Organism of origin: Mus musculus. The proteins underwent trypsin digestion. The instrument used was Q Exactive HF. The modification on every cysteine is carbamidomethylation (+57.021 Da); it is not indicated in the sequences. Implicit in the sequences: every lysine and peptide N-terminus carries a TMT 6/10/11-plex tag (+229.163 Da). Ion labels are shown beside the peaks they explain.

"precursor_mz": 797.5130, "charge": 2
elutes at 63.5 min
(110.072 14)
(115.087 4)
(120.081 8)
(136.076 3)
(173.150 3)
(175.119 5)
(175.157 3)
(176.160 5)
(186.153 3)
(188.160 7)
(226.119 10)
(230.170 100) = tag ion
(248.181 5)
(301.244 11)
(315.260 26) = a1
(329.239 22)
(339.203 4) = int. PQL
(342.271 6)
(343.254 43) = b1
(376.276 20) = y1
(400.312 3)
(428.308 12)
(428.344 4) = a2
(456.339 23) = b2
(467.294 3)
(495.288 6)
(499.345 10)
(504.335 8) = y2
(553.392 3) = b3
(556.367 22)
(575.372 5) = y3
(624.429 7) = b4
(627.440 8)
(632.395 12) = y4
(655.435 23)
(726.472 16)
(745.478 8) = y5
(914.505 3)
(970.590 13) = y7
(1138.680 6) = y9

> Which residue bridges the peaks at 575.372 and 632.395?
The difference is 57.023, which corresponds to glycine (G), residue mass 57.021.

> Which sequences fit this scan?
1. ILPAPQLGAQK: near certain, 99%